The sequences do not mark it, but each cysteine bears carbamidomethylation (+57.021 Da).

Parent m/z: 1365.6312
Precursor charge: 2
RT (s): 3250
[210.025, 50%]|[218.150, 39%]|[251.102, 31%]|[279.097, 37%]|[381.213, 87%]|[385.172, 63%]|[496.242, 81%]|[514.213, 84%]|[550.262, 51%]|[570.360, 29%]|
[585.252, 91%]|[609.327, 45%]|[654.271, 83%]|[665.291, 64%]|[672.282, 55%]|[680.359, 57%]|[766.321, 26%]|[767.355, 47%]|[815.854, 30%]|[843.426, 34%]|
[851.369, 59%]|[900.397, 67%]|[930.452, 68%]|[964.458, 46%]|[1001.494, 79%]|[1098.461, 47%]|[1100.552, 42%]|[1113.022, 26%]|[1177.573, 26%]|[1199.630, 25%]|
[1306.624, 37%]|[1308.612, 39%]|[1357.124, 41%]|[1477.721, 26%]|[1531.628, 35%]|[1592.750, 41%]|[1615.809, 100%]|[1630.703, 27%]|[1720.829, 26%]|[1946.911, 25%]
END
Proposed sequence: N(deam)YINGGQFDKDYDVVASYAIDYAK
Chance of being right: 0.50
Lower-ranked matches: NYIN(deam)GGQFDKDYDVVASYAIDYAK [0.40]
These differ only in where the modification sits.
Precursor neutral mass: 2729.248 Da
Peak assignments for the first candidate:
218.150 → y2+
251.102 → a2+
279.097 → b2+
381.213 → y3+
496.242 → y4+
609.327 → y5+
680.359 → y6+
766.321 → b13++
815.854 → b14++
843.426 → y7+
930.452 → y8+
1001.494 → y9+
1100.552 → y10+
1113.022 → y20++
1199.630 → y11+
1357.124 → prec-NH3++
1477.721 → y13+
1531.628 → b13+
1592.750 → y14+
1630.703 → b14+
1720.829 → y15+

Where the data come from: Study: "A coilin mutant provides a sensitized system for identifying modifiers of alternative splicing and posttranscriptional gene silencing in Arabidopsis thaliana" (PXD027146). The sample material stems from Arabidopsis thaliana. Conditions of this sample: strain: Col-0; material: seedlings; time: 2 weeks old. The protease used was trypsin. MS/MS on Q Exactive, fragmentation by HCD.